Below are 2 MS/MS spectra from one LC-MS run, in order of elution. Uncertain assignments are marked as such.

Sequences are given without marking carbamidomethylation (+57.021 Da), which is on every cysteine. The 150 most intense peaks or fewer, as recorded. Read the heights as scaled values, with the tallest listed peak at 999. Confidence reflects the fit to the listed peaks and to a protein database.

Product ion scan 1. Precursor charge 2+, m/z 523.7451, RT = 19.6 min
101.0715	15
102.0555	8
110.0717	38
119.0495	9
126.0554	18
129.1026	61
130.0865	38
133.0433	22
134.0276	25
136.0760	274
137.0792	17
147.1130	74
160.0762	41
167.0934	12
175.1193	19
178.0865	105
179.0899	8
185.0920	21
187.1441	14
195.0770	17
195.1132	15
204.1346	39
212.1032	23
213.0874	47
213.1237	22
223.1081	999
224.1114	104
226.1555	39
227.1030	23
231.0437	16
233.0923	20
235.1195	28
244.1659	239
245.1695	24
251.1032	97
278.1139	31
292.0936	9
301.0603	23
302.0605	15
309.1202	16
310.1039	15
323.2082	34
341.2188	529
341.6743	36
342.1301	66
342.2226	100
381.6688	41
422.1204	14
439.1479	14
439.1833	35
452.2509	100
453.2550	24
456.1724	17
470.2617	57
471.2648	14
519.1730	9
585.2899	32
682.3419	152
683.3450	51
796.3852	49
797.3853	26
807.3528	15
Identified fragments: 102.0555 E immonium, 129.1026 y1-H2O, 130.0865 y1-NH3, 136.0760 Y immonium, 137.0792 Y immonium 13C, 147.1130 y1, 185.0920 internal-PD-CO, 195.1132 internal-PP, 212.1032 internal-NP, 213.0874 internal-PD, 223.1081 a2, 224.1114 a2 13C, 226.1555 y2-H2O, 227.1030 internal-EP, 233.0923 b2-H2O, 244.1659 y2, 245.1695 y2 13C, 251.1032 b2, 278.1139 internal-YN, 323.2082 y3-H2O, 341.2188 y3, 341.6743 y6 2+, 342.1301 internal-PDE, 342.2226 y3 13C, 439.1833 internal-PDEP, 452.2509 y4-H2O, 453.2550 y4-H2O 13C, 456.1724 internal-NPDE, 470.2617 y4, 471.2648 y4 13C, 585.2899 y5, 682.3419 y6, 683.3450 y6 13C, 796.3852 y7, 797.3853 y7 13C
Possible sequences:
1. SYNPDEPPK (confidence 99%)

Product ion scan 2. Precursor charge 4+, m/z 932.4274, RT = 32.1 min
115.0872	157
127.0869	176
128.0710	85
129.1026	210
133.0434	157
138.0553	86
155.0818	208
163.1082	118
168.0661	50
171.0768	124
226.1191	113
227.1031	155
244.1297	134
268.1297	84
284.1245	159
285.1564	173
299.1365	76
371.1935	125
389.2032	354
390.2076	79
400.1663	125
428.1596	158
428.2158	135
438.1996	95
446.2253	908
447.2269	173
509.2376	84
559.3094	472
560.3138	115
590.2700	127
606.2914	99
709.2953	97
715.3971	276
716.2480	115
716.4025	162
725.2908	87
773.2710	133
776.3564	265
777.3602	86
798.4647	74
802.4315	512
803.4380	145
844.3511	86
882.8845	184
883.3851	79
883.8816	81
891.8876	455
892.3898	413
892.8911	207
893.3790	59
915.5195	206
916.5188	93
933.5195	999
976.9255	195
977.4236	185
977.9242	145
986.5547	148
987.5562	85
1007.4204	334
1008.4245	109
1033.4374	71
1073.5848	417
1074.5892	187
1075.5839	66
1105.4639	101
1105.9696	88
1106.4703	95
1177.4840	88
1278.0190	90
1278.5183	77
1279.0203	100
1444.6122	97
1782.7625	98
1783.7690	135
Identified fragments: 127.0869 internal-PG-CO, 129.1026 y1-H2O, 133.0434 C(cam) immonium, 155.0818 internal-PG, 171.0768 internal-P[Oxidation]G, 226.1191 internal-PGA, 244.1297 internal-GVS, 268.1297 internal-P[Oxidation]GP, 284.1245 internal-P[Oxidation]GP[Oxidation], 285.1564 internal-GAGV, 299.1365 internal-P[Oxidation]GQ, 371.1935 y3-H2O, 389.2032 y3, 390.2076 y3 13C, 428.1596 internal-P[Oxidation]GPC, 428.2158 y4-H2O, 438.1996 internal-P[Oxidation]GPP[Oxidation]G, 446.2253 y4, 447.2269 y4 13C, 509.2376 internal-P[Oxidation]GP[Oxidation]PGA, 559.3094 y5, 560.3138 y5 13C, 590.2700 internal-PGHP[Oxidation]GQ, 709.2953 b8, 715.3971 y7, 716.4025 y7 13C, 802.4315 y8, 803.4380 y8 13C, 882.8845 b20-H2O 2+, 883.3851 b20-H2O 2+ 13C, 883.8816 b20-H2O 2+ 13C2, 891.8876 b20 2+, 892.3898 b20 2+ 13C, 892.8911 b20 2+ 13C2, 915.5195 y9, 916.5188 y9 13C, 976.9255 b22 2+, 977.4236 b22 2+ 13C, 977.9242 b22 2+ 13C2, 986.5547 y10, 987.5562 y10 13C, 1007.4204 b11, 1008.4245 b11 13C, 1073.5848 y11, 1074.5892 y11 13C, 1075.5839 y11 13C2, 1105.4639 b24 2+, 1105.9696 b24 2+ 13C, 1106.4703 b24 2+ 13C2, 1177.4840 b13, 1278.0190 b28 2+, 1278.5183 b28 2+ 13C, 1279.0203 b28 2+ 13C2, 1444.6122 b16, 1782.7625 b20, 1783.7690 b20 13C
Possible sequences:
1. GSEGSPGHP[Oxidation]GQP[Oxidation]GPP[Oxidation]GP[Oxidation]PGAP[Oxidation]GPCCGAGVSAISGVIGP[Oxidation]EK (confidence 15%)
2. GSEGSPGHP[Oxidation]GQP[Oxidation]GP[Oxidation]PGPP[Oxidation]GAP[Oxidation]GPCCGAGVSAISGVIGP[Oxidation]EK (confidence 15%)
The doubt is over which residue is modified.

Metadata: Species sampled: Equus caballus. Synovial fluid from horses with varying osteoarthritis severity was analysed by label-free proteomics, both native and after ProteoMiner depletion. The study aims to find protein markers that stratify osteoarthritis severity. Sample details: material: synovial fluid; extract: native (no depletion). Proteins were proteolysed with trypsin. The mass spectrometer used for acquisition was Q Exactive.